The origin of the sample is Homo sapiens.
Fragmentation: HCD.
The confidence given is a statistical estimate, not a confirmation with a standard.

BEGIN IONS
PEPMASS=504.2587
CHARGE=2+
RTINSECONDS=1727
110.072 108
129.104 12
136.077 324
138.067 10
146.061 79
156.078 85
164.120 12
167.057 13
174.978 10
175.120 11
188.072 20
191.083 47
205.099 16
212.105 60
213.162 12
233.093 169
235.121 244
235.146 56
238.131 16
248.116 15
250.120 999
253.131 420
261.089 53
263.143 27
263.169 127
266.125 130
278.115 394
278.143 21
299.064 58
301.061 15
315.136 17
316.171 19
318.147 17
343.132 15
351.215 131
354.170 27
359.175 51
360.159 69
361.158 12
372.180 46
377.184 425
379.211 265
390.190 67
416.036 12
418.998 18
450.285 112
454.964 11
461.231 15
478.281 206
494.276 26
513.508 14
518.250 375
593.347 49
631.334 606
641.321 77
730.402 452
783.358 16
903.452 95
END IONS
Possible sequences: {"NYVLGAHPH": 0.99}
Calculated mass: 1006.4985 Da | Precursor mass error: +4.3 ppm | Share of listed intensity explained: 77% | Bond coverage: 7 of 8 | Protein: 2-acylglycerol O-acyltransferase 3 (MOGAT3, Q86VF5) | Residues: 108-116 | Taxon: Homo sapiens | Observed mass: 1006.503 Da
Interpreted peaks: Imm-H = 110.072; Imm-Y = 136.077; y1-18 = 138.067; y1 = 156.078; internal VL = 213.162; y2-18 = 235.121; internal YV-28 = 235.146; a2 = 250.120; y2 = 253.131; b2-17 = 261.089; internal YV = 263.143; internal GAH = 266.125; b2 = 278.115; y6^2 = 316.171; b3-18 = 359.175; b3-17 = 360.159; y3-18 = 372.180; b3 = 377.184; internal LGAH = 379.211; y3 = 390.190; y4 = 461.231; y5 = 518.250; y6 = 631.334; y7 = 730.402